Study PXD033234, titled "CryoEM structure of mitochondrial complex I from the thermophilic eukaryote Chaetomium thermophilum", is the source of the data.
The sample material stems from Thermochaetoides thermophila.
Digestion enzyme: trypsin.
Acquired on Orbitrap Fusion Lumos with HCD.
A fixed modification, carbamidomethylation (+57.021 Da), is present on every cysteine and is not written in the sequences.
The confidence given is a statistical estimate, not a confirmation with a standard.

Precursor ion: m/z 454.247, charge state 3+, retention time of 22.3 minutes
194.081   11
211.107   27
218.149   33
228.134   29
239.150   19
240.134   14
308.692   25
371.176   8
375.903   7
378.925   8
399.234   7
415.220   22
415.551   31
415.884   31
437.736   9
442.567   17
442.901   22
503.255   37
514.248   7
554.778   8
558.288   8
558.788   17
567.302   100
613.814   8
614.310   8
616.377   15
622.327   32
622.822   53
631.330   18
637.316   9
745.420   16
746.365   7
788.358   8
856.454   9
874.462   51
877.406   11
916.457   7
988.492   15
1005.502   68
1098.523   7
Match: VQKMEELREAK
Conf.: confident
Modified residues: none
Calculated monoisotopic mass: 1359.7180 Da
Share of listed intensity explained: 65%
Bond coverage: 7 of 10
Annotated peaks:
194.081   11 ?
211.107   27 b2-NH3
218.149   33 y2
228.134   29 b2
239.150   19 ?
240.134   14 ?
308.692   25 y5^2
371.176   8 ?
375.903   7 ?
378.925   8 ?
399.234   7 int ELR
415.220   22 ?
415.551   31 ?
415.884   31 ?
437.736   9 y7^2
442.567   17 ?
442.901   22 ?
503.255   37 y8^2
514.248   7 ?
554.778   8 ?
558.288   8 ?
558.788   17 y9-NH3^2
567.302   100 y9^2
613.814   8 ?
614.310   8 ?
616.377   15 y5
622.327   32 y10-H2O^2
622.822   53 y10-NH3^2
631.330   18 y10^2
637.316   9 ?
745.420   16 y6
746.365   7 ?
788.358   8 ?
856.454   9 y7-H2O
874.462   51 y7
877.406   11 ?
916.457   7 ?
988.492   15 ?
1005.502   68 y8
1098.523   7 ?